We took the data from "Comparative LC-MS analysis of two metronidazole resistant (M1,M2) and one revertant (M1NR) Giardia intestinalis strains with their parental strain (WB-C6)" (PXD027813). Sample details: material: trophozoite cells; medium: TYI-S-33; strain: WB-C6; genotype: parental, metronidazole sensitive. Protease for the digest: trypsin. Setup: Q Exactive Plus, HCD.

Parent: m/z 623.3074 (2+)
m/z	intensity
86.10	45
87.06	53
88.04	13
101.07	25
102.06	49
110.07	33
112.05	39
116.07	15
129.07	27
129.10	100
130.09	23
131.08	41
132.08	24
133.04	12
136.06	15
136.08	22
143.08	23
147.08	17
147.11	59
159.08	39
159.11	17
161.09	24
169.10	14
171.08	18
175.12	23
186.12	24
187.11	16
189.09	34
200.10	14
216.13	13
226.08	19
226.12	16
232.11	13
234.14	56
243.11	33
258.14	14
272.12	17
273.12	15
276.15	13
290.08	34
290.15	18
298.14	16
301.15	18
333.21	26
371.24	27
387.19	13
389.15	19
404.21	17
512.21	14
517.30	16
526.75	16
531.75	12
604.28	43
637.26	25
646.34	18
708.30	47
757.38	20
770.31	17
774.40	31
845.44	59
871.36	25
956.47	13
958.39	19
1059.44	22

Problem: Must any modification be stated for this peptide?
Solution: No, nothing to report.

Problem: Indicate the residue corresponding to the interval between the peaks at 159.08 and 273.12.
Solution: It works out to 114.04, which fits asparagine (N) (residue mass 114.04).

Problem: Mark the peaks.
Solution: 147.11 is y_1, 276.15 is y_2, 404.21 is y_3, 517.30 is y_4, 646.34 is y_5, 774.40 is y_6, 845.44 is y_7, 159.08 is b_2, 273.12 is b_3, 129.10 is y_1-H2O, 130.09 is y_1-NH3, 258.14 is y_2-H2O, 387.19 is y_3-NH3, 757.38 is y_6-NH3, 956.47 is y_8-NH3, 131.08 is a_2, 86.10 is L/I immonium, 87.06 is N immonium, 101.07 is Q immonium, 102.06 is E immonium

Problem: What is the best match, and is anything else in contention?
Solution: SANQAQELQEK
Confidence: 99%
Runners-up: none close

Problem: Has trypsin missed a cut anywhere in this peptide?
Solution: No, none.